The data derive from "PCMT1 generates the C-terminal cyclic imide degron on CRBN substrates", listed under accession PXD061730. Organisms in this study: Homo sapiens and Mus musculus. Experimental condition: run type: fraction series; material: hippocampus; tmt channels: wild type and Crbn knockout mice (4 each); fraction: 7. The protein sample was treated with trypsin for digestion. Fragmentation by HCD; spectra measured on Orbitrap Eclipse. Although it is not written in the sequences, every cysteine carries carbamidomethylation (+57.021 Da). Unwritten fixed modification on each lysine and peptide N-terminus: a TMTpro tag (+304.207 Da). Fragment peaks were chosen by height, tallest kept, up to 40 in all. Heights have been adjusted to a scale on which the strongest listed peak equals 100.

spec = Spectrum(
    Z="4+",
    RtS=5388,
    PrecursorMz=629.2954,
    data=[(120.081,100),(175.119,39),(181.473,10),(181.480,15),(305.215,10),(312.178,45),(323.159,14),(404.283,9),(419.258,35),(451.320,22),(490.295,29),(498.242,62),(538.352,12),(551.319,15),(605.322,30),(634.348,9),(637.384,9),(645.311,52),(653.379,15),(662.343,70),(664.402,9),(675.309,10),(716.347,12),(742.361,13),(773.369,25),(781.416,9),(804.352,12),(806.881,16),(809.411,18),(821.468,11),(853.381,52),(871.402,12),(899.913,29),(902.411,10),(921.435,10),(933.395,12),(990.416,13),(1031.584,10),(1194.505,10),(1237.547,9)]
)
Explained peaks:
y1 175.12
y2 312.18
y4 498.24
y5 645.31
y5++ 323.16
y6 716.35
y7 773.37
y8 902.41
y14++ 853.38
b1 419.26
b2 490.30
b3 605.32
b4 662.34
b5 809.41
b10++ 742.36
b11++ 806.88
b12++ 871.40
b13++ 899.91
a4 634.35
a5 781.42
internal-PYREE 675.31
internal-PYREEE 804.35
F immonium 120.08
cleaved tag 305.22
Proposed peptide: NAN(+0.98)GFPYREEEEGAFGEHR - 99%
Molecular formula: C103[13C]7H157N29[15N]2O37
Theoretical neutral mass: 2513.1532 Da
Share of listed intensity explained: 79%
Cleavages seen: 13 of 18
Protein match: Microtubule-associated protein 2 (Map2, P20357)
Location: 44-62
Observed mass: 2513.152 Da
Order not shown by the fragments: P6-E10, G16-E17